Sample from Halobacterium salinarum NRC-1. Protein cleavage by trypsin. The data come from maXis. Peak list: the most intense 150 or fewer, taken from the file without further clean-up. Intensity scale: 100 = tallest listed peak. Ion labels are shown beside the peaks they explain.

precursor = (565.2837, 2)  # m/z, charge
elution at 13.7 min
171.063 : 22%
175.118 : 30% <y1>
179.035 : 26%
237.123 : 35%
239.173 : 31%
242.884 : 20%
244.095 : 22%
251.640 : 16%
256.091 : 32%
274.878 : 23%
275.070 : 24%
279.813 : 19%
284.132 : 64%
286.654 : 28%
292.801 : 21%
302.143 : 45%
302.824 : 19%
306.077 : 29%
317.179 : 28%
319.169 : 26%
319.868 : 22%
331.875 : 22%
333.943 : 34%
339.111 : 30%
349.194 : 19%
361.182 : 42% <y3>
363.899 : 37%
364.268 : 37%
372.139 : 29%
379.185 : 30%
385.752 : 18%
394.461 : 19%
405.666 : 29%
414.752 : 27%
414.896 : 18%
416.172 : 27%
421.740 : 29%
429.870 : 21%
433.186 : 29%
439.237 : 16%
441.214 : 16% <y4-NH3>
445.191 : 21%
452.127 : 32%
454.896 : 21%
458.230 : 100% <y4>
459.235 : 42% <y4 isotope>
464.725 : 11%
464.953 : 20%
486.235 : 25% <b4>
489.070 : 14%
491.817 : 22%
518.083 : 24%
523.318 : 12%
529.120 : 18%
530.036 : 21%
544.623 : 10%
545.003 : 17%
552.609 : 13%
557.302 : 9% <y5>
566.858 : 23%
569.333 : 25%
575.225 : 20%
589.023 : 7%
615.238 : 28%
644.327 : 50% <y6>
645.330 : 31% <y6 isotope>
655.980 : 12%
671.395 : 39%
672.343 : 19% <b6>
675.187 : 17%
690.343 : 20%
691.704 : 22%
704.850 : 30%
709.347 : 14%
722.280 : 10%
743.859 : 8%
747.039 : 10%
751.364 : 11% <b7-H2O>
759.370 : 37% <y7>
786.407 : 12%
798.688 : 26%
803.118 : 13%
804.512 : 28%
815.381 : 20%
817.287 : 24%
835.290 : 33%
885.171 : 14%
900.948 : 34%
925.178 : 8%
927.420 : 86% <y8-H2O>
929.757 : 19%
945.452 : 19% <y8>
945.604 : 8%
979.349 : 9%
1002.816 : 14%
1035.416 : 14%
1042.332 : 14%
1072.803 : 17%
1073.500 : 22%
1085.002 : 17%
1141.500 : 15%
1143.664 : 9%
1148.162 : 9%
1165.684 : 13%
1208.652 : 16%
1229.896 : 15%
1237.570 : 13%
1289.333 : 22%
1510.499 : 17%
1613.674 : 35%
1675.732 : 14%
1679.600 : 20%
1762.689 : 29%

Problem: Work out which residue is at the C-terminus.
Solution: Arginine, i.e. R.

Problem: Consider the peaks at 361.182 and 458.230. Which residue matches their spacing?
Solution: The interval measures 97.048 and matches proline (P), residue mass 97.053.

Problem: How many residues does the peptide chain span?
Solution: It contains 10 residues.

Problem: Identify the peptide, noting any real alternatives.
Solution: LAWDSVPADR, 0.99

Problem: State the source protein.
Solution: Lipoprotein (VNG_0759H, Q9HRC5), residues 180 to 189.

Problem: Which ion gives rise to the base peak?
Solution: The peak at m/z 458.230 is y4: the last 4 residues (PADR), charge 1+.

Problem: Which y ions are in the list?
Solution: y1, y3, y4, y5, y6, y7 and y8.